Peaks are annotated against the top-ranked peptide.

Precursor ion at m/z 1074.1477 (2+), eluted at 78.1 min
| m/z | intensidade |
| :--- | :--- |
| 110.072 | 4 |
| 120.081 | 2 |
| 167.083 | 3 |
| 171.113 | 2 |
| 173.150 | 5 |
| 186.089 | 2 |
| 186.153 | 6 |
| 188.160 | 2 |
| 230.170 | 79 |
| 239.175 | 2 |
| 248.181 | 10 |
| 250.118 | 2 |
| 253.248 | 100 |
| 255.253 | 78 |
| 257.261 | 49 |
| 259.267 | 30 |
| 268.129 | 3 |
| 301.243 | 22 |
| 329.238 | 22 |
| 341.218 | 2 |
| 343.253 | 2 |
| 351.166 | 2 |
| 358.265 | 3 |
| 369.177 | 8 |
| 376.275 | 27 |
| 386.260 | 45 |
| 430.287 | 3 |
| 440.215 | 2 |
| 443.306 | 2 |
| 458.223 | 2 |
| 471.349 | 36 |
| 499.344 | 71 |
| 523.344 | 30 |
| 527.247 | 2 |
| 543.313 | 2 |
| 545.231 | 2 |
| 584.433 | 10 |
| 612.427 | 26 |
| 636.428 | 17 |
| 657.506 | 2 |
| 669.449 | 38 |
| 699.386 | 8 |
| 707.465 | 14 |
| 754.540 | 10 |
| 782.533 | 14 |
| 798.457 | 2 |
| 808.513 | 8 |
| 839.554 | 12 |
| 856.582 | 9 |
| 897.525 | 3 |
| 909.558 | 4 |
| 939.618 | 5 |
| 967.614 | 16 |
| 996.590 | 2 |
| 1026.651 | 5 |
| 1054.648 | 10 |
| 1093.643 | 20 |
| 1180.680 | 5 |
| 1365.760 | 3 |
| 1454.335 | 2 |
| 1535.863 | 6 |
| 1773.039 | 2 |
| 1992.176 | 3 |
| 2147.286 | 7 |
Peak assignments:
376.275: y1 +K[TMT6plex]
523.344: y2 +F
636.428: y3 +L
707.465: y4 +A
808.513: y5 +T
909.558: y6 +T
996.590: y7 +S
1093.643: y8 +P
1180.680: y9 +S
1365.760: y11 +GQ
1535.863: y13 +GL
329.238: b1 +[TMT6plex]-V
386.260: b2 +G
499.344: b3 +L
612.427: b4 +I
669.449: b5 +G
782.533: b6 +L
839.554: b7 +G
967.614: b8 +Q
1054.648: b9 +S
301.243: a1
358.265: a2
471.349: a3
584.433: a4
754.540: a6
939.618: a8
1026.651: a9
2147.286: p
171.113: GL internal
186.089: GQ internal
341.218: GLIG internal
458.223: PSTTA internal
120.081: imm(F)
230.170: whole tag
Putative peptide: [TMT6plex]-VGLIGLGQSPSTTALFK[TMT6plex]
Match probability: 0.99
PTMs: a TMT 6/10/11-plex tag on the N-terminus and a TMT 6/10/11-plex tag on K17
Precursor mass error: +1.9 ppm
Intensity explained: 62%
Backbone bonds with an ion: 16 of 16
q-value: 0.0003
Protein match: Cytosol aminopeptidase domain-containing protein (KIW84_040262, A0A9D4X719)
Position in protein: 150-166
Organism: Pisum sativum
Precursor neutral mass: 2146.281 Da
Order not fixed by the main ion series: none

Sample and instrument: Sample from Lathyrus oleraceus subsp. oleraceus. Sample conditions: material: seed protein isolate. For digestion, trypsin was used. Instrument | Q Exactive.